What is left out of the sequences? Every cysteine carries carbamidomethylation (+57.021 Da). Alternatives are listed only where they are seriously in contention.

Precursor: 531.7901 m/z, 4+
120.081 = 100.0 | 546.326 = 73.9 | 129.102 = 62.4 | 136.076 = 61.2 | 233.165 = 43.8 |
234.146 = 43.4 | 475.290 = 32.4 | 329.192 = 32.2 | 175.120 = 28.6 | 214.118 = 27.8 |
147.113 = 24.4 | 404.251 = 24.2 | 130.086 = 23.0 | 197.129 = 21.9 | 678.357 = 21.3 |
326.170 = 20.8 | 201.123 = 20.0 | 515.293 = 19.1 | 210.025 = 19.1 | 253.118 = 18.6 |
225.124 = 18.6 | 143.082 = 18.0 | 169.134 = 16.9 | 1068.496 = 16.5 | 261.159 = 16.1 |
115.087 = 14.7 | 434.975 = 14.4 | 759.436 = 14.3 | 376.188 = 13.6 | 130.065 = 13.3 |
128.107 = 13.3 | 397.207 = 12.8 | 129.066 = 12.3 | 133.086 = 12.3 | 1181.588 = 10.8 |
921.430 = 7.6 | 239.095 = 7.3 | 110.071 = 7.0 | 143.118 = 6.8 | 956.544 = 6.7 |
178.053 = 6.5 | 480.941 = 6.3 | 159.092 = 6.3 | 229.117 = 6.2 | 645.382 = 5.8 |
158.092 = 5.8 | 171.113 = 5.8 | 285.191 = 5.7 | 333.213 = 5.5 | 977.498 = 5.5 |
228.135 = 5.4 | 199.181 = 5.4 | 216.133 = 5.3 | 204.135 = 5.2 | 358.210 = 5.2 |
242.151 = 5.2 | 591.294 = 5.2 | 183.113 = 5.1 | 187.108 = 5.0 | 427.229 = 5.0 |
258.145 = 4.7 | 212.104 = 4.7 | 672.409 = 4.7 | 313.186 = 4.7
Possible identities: {"LFDASSFGKDLLAGGVAAAVSK": "99%"}
Calculated monoisotopic mass: 2123.1263 Da
Mass error: +2.4 ppm
Intensity explained: 60%
Bonds covered: 12 of 21
Protein match: ADP/ATP translocase 4 (SLC25A31, Q9H0C2)
Protein positions: 14-35
Order taken from the database: L1-F2, A4-D10, L12-A13
Ion assignments:
mz,ion
147.11,y1
234.15,y2
333.21,y3
404.25,y4
475.29,y5
546.33,y6
645.38,y7
759.44,y9
261.16,b2
376.19,b3
1068.50,b10
1181.59,b11
591.29,b11^2
129.10,y1-H2O
130.09,y1-NH3
216.13,y2-H2O
233.17,a2
115.09,AA-CO internal
129.07,AG internal
143.08,AA internal
143.12,VA-CO internal
171.11,VA internal
187.11,VS internal
201.12,DL-CO internal
214.12,GGV internal
228.14,GVA internal
229.12,DL internal
242.15,LAG internal
258.15,AVS internal
313.19,VAAA internal
120.08,imm(F)

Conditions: The sample was taken from Homo sapiens. Sample conditions: material: ejaculated spermatozoa. Digestion enzyme: trypsin. The technique used to fragment the peptides was HCD.